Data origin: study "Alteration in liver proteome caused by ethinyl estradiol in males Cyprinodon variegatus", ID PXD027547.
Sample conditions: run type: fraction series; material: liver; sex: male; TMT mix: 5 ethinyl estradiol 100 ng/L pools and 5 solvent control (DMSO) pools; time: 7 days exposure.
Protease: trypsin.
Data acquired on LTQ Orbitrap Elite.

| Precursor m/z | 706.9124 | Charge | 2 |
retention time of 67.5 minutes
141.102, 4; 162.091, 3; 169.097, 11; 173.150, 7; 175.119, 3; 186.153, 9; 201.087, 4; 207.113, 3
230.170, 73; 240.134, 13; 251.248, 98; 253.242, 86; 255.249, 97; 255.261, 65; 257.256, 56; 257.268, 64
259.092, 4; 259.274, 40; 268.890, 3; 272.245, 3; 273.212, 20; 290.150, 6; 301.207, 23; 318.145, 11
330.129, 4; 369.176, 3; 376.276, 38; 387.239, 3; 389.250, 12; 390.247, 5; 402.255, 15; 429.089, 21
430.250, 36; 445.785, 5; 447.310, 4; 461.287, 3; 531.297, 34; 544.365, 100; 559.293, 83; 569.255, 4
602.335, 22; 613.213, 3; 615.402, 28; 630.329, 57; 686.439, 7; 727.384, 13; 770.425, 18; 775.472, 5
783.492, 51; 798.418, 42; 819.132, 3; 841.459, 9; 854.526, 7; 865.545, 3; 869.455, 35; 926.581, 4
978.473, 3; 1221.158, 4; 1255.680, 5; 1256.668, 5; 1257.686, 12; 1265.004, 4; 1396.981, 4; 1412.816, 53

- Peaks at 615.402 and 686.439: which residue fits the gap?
  The separation is 71.037, consistent with alanine (A) at residue mass 71.037.

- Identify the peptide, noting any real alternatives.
  [TMT6plex]-AEEAPAAPAK[TMT6plex]
Posterior probability: 99%
Alternative assignments: nothing close

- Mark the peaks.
  * 376.276 = y1+
* 447.310 = y2+
* 544.365 = y3+
* 615.402 = y4+
* 686.439 = y5+
* 783.492 = y6+
* 854.526 = y7+
* 301.207 = b1+
* 430.250 = b2+
* 559.293 = b3+
* 630.329 = b4+
* 727.384 = b5+
* 798.418 = b6+
* 869.455 = b7+
* 273.212 = a1+
* 402.255 = a2+
* 531.297 = a3+
* 602.335 = a4+
* 770.425 = a6+
* 841.459 = a7+
* 1412.816 = p+
* 141.102 = internal AP-CO
* 169.097 = internal AP
* 201.087 = internal EA
* 240.134 = internal APA
* 259.092 = internal EE
* 330.129 = internal EEA
* 369.176 = internal EAPA
* 230.170 = intact tag

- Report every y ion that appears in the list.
  y1, y2, y3, y4, y5, y6 and y7.

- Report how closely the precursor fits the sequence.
  m/z calculated: 706.9111. Resulting error: +1.8 ppm.

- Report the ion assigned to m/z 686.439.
  At m/z 686.439 the ion is y5+, which denotes the last 5 residues (AAPAK), charge 1+.

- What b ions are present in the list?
  b1, b2, b3, b4, b5, b6 and b7.